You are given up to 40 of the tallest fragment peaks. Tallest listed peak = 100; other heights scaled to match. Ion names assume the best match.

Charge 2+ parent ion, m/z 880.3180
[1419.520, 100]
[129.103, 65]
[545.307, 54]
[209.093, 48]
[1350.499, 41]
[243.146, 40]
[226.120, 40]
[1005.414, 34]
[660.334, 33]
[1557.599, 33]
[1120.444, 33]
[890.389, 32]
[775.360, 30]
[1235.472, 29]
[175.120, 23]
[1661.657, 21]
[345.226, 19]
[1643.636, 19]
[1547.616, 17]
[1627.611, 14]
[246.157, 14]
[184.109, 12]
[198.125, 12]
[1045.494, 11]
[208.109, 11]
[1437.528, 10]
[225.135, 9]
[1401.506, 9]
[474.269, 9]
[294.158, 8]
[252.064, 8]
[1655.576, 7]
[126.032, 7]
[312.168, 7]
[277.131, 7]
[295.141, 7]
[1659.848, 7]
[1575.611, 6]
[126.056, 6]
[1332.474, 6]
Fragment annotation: y1 +R (175.120) | y2 +A (246.157) | y3 +V (345.226) | y4 +E (474.269) | y5 +A (545.307) | y6 +D (660.334) | y7 +D (775.360) | y8 +D (890.389) | y9 +D (1005.414) | y10 +D (1120.444) | y11 +D (1235.472) | y12 +D (1350.499) | b2 +NK (243.146) | y13-H3PO4 (1419.520) | y14-H3PO4 (1547.616) | b2-H2O (225.135) | b2-NH3 (226.120) | b3-H3PO4 (312.168)
Plausible peptides:
- NKS(+79.97)DDDDDDDAEVAR (confidence 99%)
Modified residues: phosphorylation on S3
Formula: C63H99N20O37P
Calculated monoisotopic mass: 1758.6218 Da
Explained intensity: 63%
Cleavages seen: 13 of 14
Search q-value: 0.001
Protein match: DM2 domain-containing protein (A0A913Y104)
Location: 56-70
Species: Exaiptasia diaphana

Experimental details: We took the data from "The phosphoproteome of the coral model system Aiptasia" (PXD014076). The material is from Exaiptasia diaphana. Recorded for this sample: material: whole anemones; extract: TiO2 phosphopeptide enrichment after high pH fractionation. Protein cleavage by trypsin. Charge deconvolution was applied to those fragments whose charge was readable.